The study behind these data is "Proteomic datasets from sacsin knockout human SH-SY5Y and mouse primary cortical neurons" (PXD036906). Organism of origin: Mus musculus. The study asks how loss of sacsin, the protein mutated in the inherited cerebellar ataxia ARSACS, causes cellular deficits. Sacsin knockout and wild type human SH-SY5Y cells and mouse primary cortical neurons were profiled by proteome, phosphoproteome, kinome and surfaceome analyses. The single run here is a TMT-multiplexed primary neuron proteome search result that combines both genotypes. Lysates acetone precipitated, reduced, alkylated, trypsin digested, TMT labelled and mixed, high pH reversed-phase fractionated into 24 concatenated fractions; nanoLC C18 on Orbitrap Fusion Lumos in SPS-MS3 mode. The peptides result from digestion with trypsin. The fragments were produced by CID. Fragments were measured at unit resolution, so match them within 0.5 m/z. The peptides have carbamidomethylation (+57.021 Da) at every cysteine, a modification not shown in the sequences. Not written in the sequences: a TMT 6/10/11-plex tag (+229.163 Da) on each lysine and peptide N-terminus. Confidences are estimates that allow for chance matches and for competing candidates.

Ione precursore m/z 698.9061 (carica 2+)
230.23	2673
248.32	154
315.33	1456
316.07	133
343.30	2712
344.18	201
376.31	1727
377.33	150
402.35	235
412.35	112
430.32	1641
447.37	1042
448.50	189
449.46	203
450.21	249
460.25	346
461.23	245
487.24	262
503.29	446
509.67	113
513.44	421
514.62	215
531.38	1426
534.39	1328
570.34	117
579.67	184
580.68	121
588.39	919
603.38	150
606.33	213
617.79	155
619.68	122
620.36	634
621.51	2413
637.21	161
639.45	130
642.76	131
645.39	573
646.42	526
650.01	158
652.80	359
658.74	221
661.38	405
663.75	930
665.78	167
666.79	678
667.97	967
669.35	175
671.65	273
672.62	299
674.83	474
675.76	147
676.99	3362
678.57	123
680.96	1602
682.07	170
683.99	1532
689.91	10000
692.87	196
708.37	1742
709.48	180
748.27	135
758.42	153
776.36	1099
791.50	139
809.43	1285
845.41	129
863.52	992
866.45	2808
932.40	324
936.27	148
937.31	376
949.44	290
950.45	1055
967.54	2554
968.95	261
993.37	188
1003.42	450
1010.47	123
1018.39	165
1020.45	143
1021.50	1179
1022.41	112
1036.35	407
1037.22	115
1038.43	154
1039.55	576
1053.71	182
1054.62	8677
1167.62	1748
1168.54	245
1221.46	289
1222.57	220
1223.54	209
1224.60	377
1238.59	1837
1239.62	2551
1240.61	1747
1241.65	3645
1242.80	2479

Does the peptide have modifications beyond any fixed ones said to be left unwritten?
Nope.

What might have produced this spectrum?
{"ISTGTSSSAK": 0.99}

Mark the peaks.
a1 at 315.33, b1 at 343.30, y1 at 376.31, y1 isotope at 377.33, a2 at 402.35, b2 at 430.32, y2 at 447.37, y2 isotope at 448.50, a3 at 503.29, b3-H2O at 513.44, b3 at 531.38, y3 at 534.39, b4 at 588.39, y4 at 621.51, parent-H2O^2+ at 689.91, y5 at 708.37, y5 isotope at 709.48, b6 at 776.36, y6 at 809.43, b7 at 863.52, y7 at 866.45, b8 at 950.45, y8 at 967.54, b9 at 1021.50, b9 isotope at 1022.41, y9 at 1054.62

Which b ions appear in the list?
b1, b2, b3, b4, b6, b7, b8 and b9.